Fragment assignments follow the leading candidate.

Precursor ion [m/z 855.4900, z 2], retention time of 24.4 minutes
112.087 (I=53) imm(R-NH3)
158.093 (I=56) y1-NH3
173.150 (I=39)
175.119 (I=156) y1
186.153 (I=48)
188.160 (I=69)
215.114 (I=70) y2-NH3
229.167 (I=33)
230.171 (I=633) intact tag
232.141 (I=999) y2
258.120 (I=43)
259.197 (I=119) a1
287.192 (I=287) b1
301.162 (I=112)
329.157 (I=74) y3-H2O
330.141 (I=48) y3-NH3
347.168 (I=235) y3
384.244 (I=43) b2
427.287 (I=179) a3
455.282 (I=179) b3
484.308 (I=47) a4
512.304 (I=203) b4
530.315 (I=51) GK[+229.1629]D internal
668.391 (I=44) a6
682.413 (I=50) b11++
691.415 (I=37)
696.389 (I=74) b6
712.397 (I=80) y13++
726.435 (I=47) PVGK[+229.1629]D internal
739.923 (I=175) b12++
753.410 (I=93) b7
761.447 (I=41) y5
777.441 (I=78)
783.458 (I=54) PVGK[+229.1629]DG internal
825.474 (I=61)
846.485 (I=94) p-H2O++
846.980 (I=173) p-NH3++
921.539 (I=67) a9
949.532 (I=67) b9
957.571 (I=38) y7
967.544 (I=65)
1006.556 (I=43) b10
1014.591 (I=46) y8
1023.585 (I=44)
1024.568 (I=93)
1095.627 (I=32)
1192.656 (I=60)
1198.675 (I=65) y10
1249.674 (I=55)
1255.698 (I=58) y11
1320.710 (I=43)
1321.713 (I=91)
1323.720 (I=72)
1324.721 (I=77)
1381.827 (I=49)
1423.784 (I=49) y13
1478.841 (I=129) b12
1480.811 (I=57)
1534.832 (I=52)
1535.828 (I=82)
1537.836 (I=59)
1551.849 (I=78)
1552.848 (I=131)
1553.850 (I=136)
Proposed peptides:
  [+229.1629]-GPAGPSGPVGK[+229.1629]DGR | almost certain
Molecular formula: C68[13C]8H126N20[15N]2O22 | Calculated mass: 1708.9626 Da | Mass error: +1.7 ppm | Intensity explained: 73% | Bonds covered: 11 of 13 | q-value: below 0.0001 | Source protein: Collagen alpha-2(I) chain (Col1a2, Q01149) | Organism: Mus musculus | Measured neutral mass: 1708.965 Da

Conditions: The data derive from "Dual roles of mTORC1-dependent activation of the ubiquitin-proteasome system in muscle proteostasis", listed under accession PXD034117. Sampled organism(s): Mus musculus. Experimental condition: material: skeletal muscle. Cleavage enzyme: trypsin. Source instrument: Q Exactive HF.